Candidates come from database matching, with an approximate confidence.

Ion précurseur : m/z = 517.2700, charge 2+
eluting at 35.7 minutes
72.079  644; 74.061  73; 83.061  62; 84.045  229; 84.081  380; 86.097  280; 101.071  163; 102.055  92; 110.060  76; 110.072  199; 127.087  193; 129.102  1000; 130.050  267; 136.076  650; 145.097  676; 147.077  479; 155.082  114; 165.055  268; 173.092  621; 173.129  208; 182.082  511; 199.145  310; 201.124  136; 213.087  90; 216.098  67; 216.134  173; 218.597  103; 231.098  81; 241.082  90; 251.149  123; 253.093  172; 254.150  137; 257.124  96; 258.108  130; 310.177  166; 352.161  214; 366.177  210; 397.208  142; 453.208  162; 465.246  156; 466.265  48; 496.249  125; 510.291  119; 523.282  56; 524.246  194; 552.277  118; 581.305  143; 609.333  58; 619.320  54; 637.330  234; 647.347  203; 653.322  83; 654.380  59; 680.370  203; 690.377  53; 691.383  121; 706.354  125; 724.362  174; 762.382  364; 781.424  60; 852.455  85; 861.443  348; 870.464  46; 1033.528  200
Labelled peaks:
182.082: y1
310.177: y2
397.208: y3
510.291: y4
647.347: y5
762.382: y6
861.443: y7
173.092: b2
524.246: b5
637.330: b6
724.362: b7
852.455: b8
155.082: b2-H2O
254.150: b3-H2O
619.320: b6-H2O
706.354: b7-H2O
145.097: a2
496.249: a5
609.333: a6
1033.528: precursor
173.129: internal-TV-CO
201.124: internal-TV
216.134: internal-SK
251.149: internal-HL
253.093: internal-DH
352.161: internal-VDH
366.177: internal-DHL
453.208: internal-TVDH
465.246: internal-VDHL
72.079: immonium V
74.061: immonium T
84.081: immonium K-NH3
86.097: immonium L/I
110.072: immonium H
136.076: immonium Y
Best hit: ATVDHLSKY
Probability correct: 99%
Could also be: -
Mass error: +1.4 ppm
Share of listed intensity explained: 64%
Residues the ladder does not order: A1-T2

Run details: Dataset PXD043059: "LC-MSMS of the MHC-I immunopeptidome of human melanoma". Species sampled: Homo sapiens. Experimental condition: extract: MHC class I immunoprecipitated peptides. Protease treatment was omitted before the peptides were measured. The mass spectrometer was orbitrap.